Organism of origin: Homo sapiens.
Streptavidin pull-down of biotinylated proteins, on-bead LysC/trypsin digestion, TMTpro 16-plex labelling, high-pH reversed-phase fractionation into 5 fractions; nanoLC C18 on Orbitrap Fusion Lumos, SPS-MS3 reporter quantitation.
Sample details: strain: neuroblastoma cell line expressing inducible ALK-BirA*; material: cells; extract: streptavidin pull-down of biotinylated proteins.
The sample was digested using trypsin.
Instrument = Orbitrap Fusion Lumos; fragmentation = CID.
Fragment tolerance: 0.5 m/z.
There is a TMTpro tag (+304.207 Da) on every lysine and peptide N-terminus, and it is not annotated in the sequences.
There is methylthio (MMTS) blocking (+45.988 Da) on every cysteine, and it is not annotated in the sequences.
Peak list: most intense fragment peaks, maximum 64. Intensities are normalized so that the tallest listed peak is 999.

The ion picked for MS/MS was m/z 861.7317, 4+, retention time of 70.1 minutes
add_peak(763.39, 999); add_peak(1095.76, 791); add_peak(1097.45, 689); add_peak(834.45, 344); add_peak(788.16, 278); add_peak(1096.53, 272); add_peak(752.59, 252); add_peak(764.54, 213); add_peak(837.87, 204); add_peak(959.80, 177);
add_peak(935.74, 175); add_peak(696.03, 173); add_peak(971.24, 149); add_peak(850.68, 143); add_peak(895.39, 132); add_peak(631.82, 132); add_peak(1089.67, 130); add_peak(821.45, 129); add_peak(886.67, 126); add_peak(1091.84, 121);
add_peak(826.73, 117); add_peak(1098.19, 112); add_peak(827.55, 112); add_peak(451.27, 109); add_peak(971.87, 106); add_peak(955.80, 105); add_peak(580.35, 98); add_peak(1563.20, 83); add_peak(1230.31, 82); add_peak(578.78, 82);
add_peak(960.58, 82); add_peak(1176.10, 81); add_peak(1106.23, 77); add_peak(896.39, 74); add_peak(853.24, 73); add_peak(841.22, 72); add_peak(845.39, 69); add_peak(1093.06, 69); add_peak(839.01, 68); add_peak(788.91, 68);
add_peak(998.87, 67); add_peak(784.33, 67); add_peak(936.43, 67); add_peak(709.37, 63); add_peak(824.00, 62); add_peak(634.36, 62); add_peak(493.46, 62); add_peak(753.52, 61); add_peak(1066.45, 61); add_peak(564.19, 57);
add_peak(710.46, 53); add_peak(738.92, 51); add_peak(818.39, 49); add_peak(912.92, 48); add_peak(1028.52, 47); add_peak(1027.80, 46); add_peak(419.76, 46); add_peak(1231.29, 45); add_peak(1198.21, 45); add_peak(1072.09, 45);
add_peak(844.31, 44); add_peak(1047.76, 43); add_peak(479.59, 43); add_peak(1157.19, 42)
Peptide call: KTFFEELAVEDKQAGEEEK
P(correct): 0.99
Could also be: n/a
PTMs: only the fixed ones
Theoretical neutral mass: 3442.8978 Da
Precursor error: -0.0 ppm
Share of listed intensity explained: 31%
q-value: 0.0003
Precursor neutral mass: 3442.898 Da
Residues whose order the peaks leave open: K1-F3, F4-E5, E10-D11, Q13-A14, G15-E16
Ion assignments: 451.27 [y1] | 580.35 [y2] | 709.37 [y3] | 895.39 [y5] | 935.74 [y11++] | 971.24 [y12++] | 1027.80 [y13++] | 1091.84 [y14++] | 1230.31 [y16++] | 493.46 [b3++] | 631.82 [b5++] | 696.03 [b6++] | 752.59 [b7++] | 788.16 [b8++] | 837.87 [b9++] | 959.80 [b11++] | 1176.10 [b12++] | 850.68 [b14+++] | 955.80 [b17+++] | 896.39 [y5 iso1]